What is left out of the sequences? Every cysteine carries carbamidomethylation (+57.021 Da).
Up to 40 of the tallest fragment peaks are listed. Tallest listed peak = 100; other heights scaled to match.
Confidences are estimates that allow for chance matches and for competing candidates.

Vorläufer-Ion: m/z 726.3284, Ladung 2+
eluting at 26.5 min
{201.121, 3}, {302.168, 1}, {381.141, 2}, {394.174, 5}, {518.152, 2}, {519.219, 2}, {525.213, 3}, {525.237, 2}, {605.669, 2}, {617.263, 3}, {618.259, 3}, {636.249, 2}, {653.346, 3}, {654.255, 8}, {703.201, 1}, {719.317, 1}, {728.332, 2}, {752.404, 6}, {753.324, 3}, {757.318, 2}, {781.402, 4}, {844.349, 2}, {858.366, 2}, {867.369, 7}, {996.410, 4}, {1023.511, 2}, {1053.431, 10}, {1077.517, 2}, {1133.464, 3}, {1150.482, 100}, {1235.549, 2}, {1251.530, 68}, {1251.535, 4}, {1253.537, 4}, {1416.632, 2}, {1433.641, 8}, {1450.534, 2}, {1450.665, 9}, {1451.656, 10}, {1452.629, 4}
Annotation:
1150.482  y10
1053.431  y9
654.255  y5
867.369  y7
394.174  y3
996.410  y8
1251.535  y11
201.121  b2
1133.464  y10-17
525.213  y4
617.263  y11-18^2+
753.324  y6
636.249  y5-18
302.168  b3
Ranking: {"TVTPGENVEMSCK": "high, 99%"}
Modified residues: only the fixed ones | Calculated mass: 1450.6432 Da | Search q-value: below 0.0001 | From protein: Ig-like domain-containing protein (A0A8C1QYU3) | Precursor neutral mass: 1450.642 Da

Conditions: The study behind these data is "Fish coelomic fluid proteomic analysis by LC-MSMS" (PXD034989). Peptides were generated by digestion with trypsin. Acquired on timsTOF Pro.